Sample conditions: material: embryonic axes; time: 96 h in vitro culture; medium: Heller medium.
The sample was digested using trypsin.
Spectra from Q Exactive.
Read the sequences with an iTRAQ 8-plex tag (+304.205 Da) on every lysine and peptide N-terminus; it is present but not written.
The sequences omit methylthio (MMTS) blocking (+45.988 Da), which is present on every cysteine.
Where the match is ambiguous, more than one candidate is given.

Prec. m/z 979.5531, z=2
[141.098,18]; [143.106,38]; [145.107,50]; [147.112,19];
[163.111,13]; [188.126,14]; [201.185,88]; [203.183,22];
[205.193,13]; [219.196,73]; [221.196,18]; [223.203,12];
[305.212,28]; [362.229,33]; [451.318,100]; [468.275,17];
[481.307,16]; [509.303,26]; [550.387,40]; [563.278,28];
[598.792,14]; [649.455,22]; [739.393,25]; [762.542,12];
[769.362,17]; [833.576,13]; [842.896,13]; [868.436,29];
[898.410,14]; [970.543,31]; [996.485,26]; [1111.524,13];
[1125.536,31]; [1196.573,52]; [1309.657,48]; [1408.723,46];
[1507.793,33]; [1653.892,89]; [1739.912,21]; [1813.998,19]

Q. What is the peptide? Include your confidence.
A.
1. GFTEEQEALVVK (confidence 99%)

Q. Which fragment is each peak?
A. 305.21 tag ion, 451.32 y1, 481.31 a2, 509.30 b2, 550.39 y2, 649.46 y3, 739.39 b4, 762.54 y4, 833.58 y5, 868.44 b5, 970.54 parent-H2O 2+, 996.49 b6, 1125.54 b7, 1196.57 b8, 1309.66 b9, 1408.72 b10, 1507.79 b11